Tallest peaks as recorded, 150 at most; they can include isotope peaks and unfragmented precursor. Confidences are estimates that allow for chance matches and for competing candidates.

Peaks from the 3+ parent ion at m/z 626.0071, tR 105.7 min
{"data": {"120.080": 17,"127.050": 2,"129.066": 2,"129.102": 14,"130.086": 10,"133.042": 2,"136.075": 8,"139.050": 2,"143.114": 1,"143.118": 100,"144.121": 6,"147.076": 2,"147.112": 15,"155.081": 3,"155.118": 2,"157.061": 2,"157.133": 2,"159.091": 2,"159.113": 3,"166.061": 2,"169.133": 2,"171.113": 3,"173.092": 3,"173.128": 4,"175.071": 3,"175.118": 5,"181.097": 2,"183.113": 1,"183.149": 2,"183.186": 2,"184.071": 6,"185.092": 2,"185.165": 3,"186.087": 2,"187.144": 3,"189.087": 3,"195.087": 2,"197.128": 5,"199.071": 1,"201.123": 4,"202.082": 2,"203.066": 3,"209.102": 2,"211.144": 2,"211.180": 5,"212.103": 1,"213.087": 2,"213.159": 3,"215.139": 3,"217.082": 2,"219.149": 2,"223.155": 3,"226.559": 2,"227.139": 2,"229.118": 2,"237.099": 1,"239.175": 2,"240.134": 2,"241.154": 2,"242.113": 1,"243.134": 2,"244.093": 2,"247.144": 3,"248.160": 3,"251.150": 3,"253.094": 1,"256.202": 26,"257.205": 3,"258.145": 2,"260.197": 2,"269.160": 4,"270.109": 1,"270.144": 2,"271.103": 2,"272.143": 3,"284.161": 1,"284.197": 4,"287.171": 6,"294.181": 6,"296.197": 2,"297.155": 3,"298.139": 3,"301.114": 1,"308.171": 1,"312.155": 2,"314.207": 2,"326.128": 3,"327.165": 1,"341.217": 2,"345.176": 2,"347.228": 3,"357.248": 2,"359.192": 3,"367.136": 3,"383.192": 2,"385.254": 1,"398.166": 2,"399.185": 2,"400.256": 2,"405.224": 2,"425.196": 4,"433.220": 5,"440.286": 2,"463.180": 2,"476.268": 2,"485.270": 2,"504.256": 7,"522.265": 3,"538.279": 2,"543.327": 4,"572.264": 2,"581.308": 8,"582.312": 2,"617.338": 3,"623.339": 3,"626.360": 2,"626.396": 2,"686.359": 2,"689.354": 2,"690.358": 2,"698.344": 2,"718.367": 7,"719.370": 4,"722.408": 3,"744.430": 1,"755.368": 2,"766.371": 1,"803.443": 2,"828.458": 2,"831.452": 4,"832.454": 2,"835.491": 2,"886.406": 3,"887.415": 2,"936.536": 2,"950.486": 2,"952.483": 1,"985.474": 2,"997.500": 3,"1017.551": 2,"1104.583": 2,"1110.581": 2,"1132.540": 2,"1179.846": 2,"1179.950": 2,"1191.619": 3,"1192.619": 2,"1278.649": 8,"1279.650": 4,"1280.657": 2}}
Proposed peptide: (cam)-ILGSGISSSSVLHGMVFK
How sure: fairly confident
Next best: none
Mods: carbamidomethylation on the N-terminus
Monoisotopic mass: 1874.9924 Da
Error: +3.8 ppm
Explained intensity: 58%
Protein: T-complex protein 1 subunit theta (CCT8, P50990)
Protein's organism: Homo sapiens
Precursor neutral mass: 1874.999 Da
Identified fragments:
* 143.118 = a1
* 256.202 = a2
* 120.080 = imm F
* 147.112 = y1
* 129.102 = y1-H2O
* 130.086 = y1-NH3
* 581.308 = y5
* 1278.649 = y12
* 718.367 = y6
* 294.181 = y2
* 184.071 = internal-GSG-H2O
* 144.121 = a1 13C
* 197.128 = y3^2
* 173.128 = internal-IS-CO
* 719.370 = y6 13C
* 1279.650 = y12 13C
* 425.196 = internal-HGMV
* 201.123 = internal-IS
* 831.452 = y7
* 284.197 = b2
* 171.113 = b1
* 213.159 = internal-VL
* 175.071 = internal-SS
* 251.150 = internal-LH
* 257.205 = a2 13C
* 185.165 = internal-VL-CO
* 1191.619 = y11
* 326.128 = internal-HGM
* 223.155 = internal-LH-CO
* 247.144 = internal-VF
* 1017.551 = y9
* 485.270 = b5
* 1192.619 = y11 13C
* 157.061 = internal-SS-H2O
* 1104.583 = y10
* 219.149 = internal-VF-CO
* 258.145 = internal-LGS
* 147.076 = internal-SS-CO
* 202.082 = internal-GSG
* 240.134 = internal-LGS-H2O
* 195.087 = internal-HG
* 1280.657 = y12 13C2
* 582.312 = y5 13C
* 341.217 = b3
* 832.454 = y7 13C
* 345.176 = internal-SGIS
* 183.113 = internal-IS-H2O
* 308.171 = internal-LHG

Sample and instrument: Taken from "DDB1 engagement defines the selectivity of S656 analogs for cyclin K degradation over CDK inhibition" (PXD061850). The specimen is from Homo sapiens. OCI-AML5 cells treated with DMSO or 8 µM S656 for 5 h, lysed in Triton X-100 buffer, trypsin digested; Q Exactive HF with FAIMS stepping six compensation voltages, m/z 540-661 window; PEAKS X Pro and DEP analysis. Conditions of this sample: strain: OCI-AML5; material: cells. Enzyme used for proteolysis: trypsin. Recorded with HCD fragmentation (instrument: Q Exactive HF).